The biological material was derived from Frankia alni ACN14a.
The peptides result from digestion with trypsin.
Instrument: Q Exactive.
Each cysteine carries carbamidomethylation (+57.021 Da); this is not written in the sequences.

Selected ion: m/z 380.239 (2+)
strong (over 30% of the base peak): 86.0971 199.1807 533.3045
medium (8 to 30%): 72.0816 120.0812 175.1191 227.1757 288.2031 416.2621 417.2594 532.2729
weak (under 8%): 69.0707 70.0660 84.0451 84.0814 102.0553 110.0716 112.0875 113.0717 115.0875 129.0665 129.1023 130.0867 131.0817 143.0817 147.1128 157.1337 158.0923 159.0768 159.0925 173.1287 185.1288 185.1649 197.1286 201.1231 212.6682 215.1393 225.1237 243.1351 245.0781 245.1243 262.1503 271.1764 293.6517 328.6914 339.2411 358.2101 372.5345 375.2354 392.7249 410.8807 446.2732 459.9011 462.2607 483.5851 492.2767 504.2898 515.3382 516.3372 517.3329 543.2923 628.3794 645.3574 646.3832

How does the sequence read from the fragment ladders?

In neutral form, the 2+ precursor at m/z 380.239 has a mass of 758.463 Da.

y ladder from the C-terminus, baseline water + proton = 19.018:
y1 175.1191: +156.1013 = R
y2 262.1503: +87.0312 = S
y3 375.2354: +113.0851 = L/I
y4 446.2732: +71.0378 = A
y5 533.3045: +87.0313 = S
y6 646.3832: +113.0787 = L/I
Delta mass, final y ion to intact peptide (MH+): 113.09 = L/I

Peptide match LLSALSR; calc. mass 758.465 Da. Note that the steps do not separate L from I.

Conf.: 0.99
Fragment annotation:
- L/I immonium, 86.0971
- R-NH3 immonium, 112.0875
- internal-SA-CO, 131.0817
- internal-AL-CO, 157.1337
- y1-NH3, 158.0923
- internal-SA, 159.0768
- internal-LS-CO, 173.1287
- y1, 175.1191
- internal-AL, 185.1288
- a2, 199.1807
- internal-LS, 201.1231
- b2, 227.1757
- y2-NH3, 245.1243
- y2, 262.1503
- y3-NH3, 358.2101
- y3, 375.2354
- y4, 446.2732
- y5, 533.3045
- y6-H2O, 628.3794
- y6, 646.3832